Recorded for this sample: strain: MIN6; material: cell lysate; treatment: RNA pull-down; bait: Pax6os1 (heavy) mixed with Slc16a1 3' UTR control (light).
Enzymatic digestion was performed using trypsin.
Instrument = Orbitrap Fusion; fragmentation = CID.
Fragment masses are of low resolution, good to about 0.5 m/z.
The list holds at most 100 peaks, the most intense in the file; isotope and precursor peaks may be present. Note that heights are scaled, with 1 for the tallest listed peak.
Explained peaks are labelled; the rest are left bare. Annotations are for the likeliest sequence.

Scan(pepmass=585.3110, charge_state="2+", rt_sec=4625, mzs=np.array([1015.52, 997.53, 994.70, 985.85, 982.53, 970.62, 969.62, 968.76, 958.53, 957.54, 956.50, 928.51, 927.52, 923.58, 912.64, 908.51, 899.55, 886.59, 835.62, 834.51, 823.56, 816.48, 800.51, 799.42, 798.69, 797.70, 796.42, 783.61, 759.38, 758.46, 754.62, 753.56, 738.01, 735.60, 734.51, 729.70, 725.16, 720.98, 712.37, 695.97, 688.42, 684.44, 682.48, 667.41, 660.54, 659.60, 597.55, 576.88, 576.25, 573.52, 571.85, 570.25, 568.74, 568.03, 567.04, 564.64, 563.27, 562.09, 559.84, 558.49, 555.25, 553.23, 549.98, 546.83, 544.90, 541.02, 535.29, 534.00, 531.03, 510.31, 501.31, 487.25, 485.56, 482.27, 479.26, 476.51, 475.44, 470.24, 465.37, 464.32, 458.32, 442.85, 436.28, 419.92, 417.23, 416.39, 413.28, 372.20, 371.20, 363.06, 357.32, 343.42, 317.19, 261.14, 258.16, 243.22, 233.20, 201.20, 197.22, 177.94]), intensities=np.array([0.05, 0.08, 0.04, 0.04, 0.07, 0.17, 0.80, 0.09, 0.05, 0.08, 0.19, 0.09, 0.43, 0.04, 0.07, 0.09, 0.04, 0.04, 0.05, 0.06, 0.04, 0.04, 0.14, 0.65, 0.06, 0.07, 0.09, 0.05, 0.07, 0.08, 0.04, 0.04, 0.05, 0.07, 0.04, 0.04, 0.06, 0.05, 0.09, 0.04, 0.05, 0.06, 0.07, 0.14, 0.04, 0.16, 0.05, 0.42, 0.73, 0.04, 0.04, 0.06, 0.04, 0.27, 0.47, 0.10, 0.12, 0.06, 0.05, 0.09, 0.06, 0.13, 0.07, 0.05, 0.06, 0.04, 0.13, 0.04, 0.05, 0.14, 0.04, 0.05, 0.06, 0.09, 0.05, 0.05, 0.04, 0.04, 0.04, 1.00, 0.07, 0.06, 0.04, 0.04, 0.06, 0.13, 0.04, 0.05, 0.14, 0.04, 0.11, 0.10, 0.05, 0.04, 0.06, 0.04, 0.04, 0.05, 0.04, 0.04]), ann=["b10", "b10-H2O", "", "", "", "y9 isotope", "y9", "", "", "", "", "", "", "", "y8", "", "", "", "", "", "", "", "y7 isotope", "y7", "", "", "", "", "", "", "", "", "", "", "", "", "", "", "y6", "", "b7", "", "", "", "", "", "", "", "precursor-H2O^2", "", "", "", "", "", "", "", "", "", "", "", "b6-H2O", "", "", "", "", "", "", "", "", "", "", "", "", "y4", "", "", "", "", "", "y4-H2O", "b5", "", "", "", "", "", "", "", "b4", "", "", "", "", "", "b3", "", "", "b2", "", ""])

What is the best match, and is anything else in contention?
SLGLSDDDIVK[Label:13C(6)15N(2)] - secure

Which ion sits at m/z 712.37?
m/z 712.37 corresponds to y6, i.e. the last 6 residues (DDDIVK), charge 1+.